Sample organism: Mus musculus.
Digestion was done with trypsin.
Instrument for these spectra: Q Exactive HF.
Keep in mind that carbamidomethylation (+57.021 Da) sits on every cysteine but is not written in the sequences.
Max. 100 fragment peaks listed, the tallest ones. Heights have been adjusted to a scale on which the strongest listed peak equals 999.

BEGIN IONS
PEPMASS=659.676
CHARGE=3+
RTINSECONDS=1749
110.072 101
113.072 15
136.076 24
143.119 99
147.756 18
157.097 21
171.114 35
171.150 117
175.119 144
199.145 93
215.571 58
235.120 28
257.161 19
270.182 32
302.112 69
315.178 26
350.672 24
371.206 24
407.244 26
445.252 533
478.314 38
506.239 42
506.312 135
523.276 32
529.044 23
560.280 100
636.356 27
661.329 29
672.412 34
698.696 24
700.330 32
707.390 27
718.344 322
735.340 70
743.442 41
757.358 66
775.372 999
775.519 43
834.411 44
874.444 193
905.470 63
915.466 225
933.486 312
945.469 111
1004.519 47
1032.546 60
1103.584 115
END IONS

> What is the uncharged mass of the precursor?
Take the m/z, subtract 1.00728, multiply what remains by 3, and you get 1976.006 Da.

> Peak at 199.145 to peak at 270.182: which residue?
The residue mass of alanine (A) is 71.037, which matches the gap of 71.037.

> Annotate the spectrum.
[(175.119, "y1 +R"), (445.252, "y4 +GNV"), (560.280, "y5 +D"), (661.329, "y6 +T"), (718.344, "y7 +G"), (775.372, "y8 +G"), (874.444, "y9 +V"), (945.469, "y10 +A"), (199.145, "b2 +VV"), (270.182, "b3 +A"), (506.312, "b5 +VH"), (933.486, "b10"), (1032.546, "b11 +V"), (1103.584, "b12 +A"), (257.161, "y2-NH3"), (371.206, "y3-NH3"), (700.330, "y7-H2O"), (350.672, "y7-H2O 2+"), (757.358, "y8-H2O"), (915.466, "b10-H2O"), (171.150, "a2"), (478.314, "a5"), (143.119, "int. VA-CO"), (157.097, "int. VG"), (171.114, "int. VA"), (235.120, "int. HP"), (407.244, "int. VAVH"), (110.072, "imm(H)")]

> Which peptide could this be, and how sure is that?
VVAVHPGGDTVAVGGTDGNVR
Conf.: 0.99